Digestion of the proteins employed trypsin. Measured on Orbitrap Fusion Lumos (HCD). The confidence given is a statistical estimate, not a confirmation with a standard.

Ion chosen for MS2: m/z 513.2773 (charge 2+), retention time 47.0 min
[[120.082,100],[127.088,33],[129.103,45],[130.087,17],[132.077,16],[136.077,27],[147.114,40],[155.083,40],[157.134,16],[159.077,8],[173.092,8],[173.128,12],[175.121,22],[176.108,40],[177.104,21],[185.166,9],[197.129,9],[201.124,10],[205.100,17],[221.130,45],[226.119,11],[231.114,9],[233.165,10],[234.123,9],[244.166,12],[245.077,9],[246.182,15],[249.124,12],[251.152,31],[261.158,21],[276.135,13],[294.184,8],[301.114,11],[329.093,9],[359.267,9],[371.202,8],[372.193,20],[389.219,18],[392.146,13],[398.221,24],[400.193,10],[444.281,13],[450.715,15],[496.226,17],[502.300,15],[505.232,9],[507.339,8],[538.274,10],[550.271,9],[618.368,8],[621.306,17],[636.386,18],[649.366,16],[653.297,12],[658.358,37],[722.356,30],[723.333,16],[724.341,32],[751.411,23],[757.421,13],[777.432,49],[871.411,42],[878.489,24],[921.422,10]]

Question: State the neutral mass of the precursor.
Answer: Using (m/z − 1.00728) × 2, the mass is 1024.540 Da.

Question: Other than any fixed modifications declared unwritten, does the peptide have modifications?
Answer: No reportable modification.

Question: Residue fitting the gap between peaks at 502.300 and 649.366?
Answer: The interval measures 147.066 and matches phenylalanine (F), residue mass 147.068.

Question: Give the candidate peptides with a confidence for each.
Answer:
1) FTGAFIQNK: confident, 99%

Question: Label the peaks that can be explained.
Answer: 120.08 = Imm-F, 129.10 = y1-H2O, 130.09 = y1-NH3, 147.11 = y1, 221.13 = a2, 231.11 = b2-H2O, 249.12 = b2, 261.16 = y2, 276.14 = GAF internal, 372.19 = y3-NH3, 389.22 = y3, 502.30 = y4, 649.37 = y5, 777.43 = y7, 878.49 = y8